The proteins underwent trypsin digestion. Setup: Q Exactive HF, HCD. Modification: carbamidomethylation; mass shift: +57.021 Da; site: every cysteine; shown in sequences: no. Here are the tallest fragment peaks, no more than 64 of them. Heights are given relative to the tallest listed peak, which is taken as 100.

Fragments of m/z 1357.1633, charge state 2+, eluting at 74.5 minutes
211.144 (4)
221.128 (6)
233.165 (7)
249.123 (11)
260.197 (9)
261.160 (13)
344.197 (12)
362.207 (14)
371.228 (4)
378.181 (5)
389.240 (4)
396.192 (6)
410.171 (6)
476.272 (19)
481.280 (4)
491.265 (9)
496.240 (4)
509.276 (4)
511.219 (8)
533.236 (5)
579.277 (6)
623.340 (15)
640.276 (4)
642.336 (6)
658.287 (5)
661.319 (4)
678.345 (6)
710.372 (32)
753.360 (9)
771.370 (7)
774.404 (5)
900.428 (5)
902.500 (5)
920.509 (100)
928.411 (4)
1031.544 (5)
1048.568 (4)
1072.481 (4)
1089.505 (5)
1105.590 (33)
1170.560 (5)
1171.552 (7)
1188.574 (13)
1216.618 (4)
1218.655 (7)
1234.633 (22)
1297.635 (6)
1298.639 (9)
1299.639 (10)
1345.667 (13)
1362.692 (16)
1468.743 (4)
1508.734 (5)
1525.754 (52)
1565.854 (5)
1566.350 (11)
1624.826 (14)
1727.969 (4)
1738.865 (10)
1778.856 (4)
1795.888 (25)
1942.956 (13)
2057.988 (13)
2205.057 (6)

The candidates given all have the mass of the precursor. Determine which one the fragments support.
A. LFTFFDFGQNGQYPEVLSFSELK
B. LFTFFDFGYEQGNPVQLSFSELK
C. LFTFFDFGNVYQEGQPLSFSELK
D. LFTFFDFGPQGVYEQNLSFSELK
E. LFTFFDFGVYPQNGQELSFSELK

C. b and y ions matched to peaks: 14 for A, 14 for B, 23 for C, 14 for D and 14 for E.

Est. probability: 99%
Fragment ions:
- 211.144: internal PL
- 221.128: internal FT-CO
- 233.165: a2
- 249.123: internal FT
- 260.197: y2
- 261.160: b2
- 344.197: b3-H2O
- 362.207: b3
- 371.228: y3-H2O
- 378.181: internal FTF-H2O
- 389.240: y3
- 396.192: internal FTF
- 410.171: internal FFD
- 476.272: y4
- 481.280: a4
- 491.265: b4-H2O
- 509.276: b4
- 511.219: internal TFFD
- 623.340: y5
- 661.319: internal PLSFSE
- 710.372: y6
- 753.360: b6-H2O
- 771.370: b6
- 900.428: b7-H2O
- 902.500: y8-H2O
- 920.509: y8
- 1031.544: y9-NH3
- 1048.568: y9
- 1072.481: b9-NH3
- 1089.505: b9
- 1105.590: y10
- 1170.560: b10-H2O
- 1171.552: b10-NH3
- 1188.574: b10
- 1216.618: y11-H2O
- 1234.633: y11
- 1345.667: y12-NH3
- 1362.692: y12
- 1508.734: y13-NH3
- 1525.754: y13
- 1624.826: y14
- 1738.865: y15
- 1778.856: y16-NH3
- 1795.888: y16
- 1942.956: y17
- 2057.988: y18
- 2205.057: y19